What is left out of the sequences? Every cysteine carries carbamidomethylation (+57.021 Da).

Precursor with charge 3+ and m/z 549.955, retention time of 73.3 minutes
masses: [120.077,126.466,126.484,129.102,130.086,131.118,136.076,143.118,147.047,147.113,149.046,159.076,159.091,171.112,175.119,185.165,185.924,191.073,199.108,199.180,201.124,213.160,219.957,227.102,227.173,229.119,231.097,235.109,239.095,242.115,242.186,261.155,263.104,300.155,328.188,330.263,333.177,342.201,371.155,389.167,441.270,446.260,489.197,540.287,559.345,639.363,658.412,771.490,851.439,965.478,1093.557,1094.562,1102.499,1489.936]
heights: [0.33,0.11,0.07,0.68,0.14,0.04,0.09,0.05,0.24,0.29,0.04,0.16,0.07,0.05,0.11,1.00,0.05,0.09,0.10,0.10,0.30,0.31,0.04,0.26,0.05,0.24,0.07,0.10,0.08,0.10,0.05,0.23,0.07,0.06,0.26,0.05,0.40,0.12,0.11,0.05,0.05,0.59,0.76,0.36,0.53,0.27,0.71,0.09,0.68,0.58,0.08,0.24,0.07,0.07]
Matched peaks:
mz,ion
147.113,y1 +K
333.177,y3 +GE
446.260,y4 +I
559.345,y5 +I
658.412,y6 +V
159.076,b2 +SA
389.167,b4 +TE
129.102,y1-H2O
130.086,y1-NH3
242.115,b3-H2O
371.155,b4-H2O
300.155,internal-IGE
328.188,internal-DIV
441.270,internal-DIVI
489.197,internal-PEFD
Best hit: SATEPEFDIVIIGEK
Probability correct: 0.99
Next best: none in contention
Molecular formula: C74H118N16O26; Backbone bonds with an ion: 7 of 14; From protein: ATP synthase subunit gamma (SMACR_04615, A0A8S9A2K9); Protein positions: 122-136; Stretches of unproven order: S1-A2, T3-E4, P5-I9, G13-E14

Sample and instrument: The sample derives from Sordaria macrospora. Experimental condition: strain: R19027 (wild type); genotype: wild type; genome: PRJNA391581; material: mycelium; time: 7 days; medium: BMM liquid medium; method: trypsin digestion, pH 8. The proteins had been digested by trypsin.